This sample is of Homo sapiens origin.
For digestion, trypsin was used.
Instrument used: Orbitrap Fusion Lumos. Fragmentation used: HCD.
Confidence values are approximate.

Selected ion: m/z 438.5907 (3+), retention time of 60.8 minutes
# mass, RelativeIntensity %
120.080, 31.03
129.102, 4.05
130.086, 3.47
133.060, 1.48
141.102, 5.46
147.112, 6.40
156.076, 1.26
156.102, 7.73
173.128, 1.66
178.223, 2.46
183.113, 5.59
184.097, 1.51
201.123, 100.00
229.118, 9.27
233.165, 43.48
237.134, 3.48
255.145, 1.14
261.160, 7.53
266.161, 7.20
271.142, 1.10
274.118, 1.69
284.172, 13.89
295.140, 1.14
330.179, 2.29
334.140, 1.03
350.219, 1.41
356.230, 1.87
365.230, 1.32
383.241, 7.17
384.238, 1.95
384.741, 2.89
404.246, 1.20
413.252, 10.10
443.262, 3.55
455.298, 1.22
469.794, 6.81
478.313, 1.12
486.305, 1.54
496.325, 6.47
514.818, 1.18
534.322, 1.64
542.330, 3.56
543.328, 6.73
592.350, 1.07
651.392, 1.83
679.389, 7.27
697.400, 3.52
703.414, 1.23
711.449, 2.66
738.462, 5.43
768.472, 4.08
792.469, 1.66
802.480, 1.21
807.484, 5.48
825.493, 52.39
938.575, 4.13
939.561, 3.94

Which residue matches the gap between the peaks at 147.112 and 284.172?
Delta = 137.060; match: histidine (H) (residue mass 137.059).

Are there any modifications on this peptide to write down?
Yes. Mods: a diglycine remnant of ubiquitin on K6.

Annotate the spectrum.
120.08 = imm(F), 129.10 = y1-18, 130.09 = y1-17, 147.11 = y1, 201.12 = a2, 229.12 = b2, 233.17 = IF-28 internal, 237.13 = VH internal, 261.16 = IF internal, 266.16 = y2-18, 284.17 = y2, 330.18 = SK(gg) internal, 350.22 = IVH internal, 356.23 = K(gg)I internal, 365.23 = y3-18, 383.24 = y3, 404.25 = y6-18(2+), 413.25 = y6(2+), 443.26 = ISK(gg) internal, 455.30 = K(gg)IV internal, 469.79 = y7(2+), 478.31 = y4-18, 496.33 = y4, 534.32 = y8-18(2+), 542.33 = SK(gg)IV internal, 543.33 = y8(2+), 738.46 = y5, 807.48 = y6-18, 825.49 = y6, 938.58 = y7

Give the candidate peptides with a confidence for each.
DIFISK(gg)IVHK
Probability correct: 99%

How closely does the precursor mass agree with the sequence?
Calc. m/z 438.5907, error 0.0 ppm.

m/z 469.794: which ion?
For m/z 469.794, the assignment is y7(2+): the last 7 residues (ISKIVHK), charge 2+.